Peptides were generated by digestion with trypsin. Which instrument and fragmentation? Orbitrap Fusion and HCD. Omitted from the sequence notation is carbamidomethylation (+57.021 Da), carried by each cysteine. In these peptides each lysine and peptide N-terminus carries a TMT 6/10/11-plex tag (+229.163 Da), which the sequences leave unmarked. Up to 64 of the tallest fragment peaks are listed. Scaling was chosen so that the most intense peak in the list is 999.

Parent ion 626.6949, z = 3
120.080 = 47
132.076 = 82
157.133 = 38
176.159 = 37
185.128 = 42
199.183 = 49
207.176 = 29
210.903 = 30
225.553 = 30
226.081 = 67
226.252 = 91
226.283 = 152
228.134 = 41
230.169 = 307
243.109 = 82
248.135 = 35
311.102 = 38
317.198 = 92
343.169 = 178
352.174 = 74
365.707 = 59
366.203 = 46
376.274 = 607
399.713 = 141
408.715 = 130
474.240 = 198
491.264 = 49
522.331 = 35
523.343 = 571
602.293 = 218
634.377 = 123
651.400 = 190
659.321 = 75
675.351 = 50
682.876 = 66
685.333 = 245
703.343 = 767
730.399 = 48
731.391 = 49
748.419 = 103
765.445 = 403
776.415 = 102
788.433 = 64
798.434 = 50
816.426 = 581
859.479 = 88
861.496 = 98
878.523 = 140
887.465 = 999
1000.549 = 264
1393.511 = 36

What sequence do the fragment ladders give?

The precursor m/z of 626.6949 at charge 3+ translates to a neutral mass of 1877.063 Da.

Take water plus a proton (19.018) as the start and read the y series from the C-terminus:
y1 376.274: +357.256 = K(+229.16)
y2 523.343: +147.069 = F
y3 651.400: +128.057 = Q
y4 765.445: +114.045 = N
y5 878.523: +113.078 = L/I
What is left from the last y ion to MH+: 999.55 = an open gap

Beginning at a proton (1.007), read the b ions from the N-terminus:
b2 474.240: +473.233 = possibly D + E, or M(+15.99) + P, after taking off the terminal +229.16 (order not shown)
b3 602.293: +128.053 = Q
b4 703.343: +101.050 = T
b5 816.426: +113.083 = L/I
b6 887.465: +71.039 = A
b7 1000.549: +113.084 = L/I

Combined: {473.233}QTLALLNQFK. These steps give only the mass of each gap. L stands for leucine or isoleucine, which have the same mass.

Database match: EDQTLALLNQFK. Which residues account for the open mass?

The gap of 473.233 is [+229.1629]-ED, calculated 473.232.
Peptide mass: 1877.066 Da (calculated).

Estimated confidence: almost certain, 99%
Fragment ions:
y1 376.27
y2 523.34
y3 651.40
y4 765.45
y5 878.52
b2 474.24
b3 602.29
b4 703.34
b5 816.43
b6 887.47
b7 1000.55
y3-NH3 634.38
y4-NH3 748.42
y5-NH3 861.50
b4-H2O 685.33
a4 675.35
a5 788.43
LA-CO internal 157.13
LA internal 185.13
LN internal 228.13
NQ internal 243.11
imm(F) 120.08
intact tag 230.17